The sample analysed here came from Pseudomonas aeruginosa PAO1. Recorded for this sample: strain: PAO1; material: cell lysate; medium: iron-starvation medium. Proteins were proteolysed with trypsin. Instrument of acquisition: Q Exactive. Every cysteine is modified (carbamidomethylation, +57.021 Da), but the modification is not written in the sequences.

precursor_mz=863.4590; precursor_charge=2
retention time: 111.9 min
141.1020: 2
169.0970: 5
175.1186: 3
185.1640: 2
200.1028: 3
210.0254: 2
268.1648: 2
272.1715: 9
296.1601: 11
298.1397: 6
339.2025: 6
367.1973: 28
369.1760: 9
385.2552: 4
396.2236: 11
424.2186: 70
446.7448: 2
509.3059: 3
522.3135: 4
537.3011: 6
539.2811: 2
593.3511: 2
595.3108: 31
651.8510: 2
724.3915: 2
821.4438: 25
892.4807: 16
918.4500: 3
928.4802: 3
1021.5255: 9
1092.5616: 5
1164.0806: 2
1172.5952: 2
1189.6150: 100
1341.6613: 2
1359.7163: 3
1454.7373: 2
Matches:
1. [-17.0265]-QLAAGLPAEAPMAHLPR: confident
Modifications: cyclisation to pyroglutamate on the N-terminus
Precursor mass error: +0.1 ppm
Bonds covered: 14 of 16
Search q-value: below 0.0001
Source protein: PvdL (pvdL, Q9I157)
Residues whose order the peaks leave open: Q1-A3
Annotated peaks: int(PA-CO) = 141.10, int(PA) = 169.10, y1 = 175.12, int(AAG) = 200.10, a3 = 268.16, y2 = 272.17, b3 = 296.16, int(PAE) = 298.14, a4 = 339.20, b4 = 367.20, int(PAEA) = 369.18, y3 = 385.26, a5 = 396.22, b5 = 424.22, y8++ = 446.74, a6 = 509.31, y4 = 522.31, b6 = 537.30, y5 = 593.35, y11++ = 595.31, y12++ = 651.85, y6 = 724.39, y7 = 821.44, y8 = 892.48, y9 = 1021.53, y10 = 1092.56, y11-NH3 = 1172.60, y11 = 1189.62, b14 = 1341.66, y13 = 1359.72, b15 = 1454.74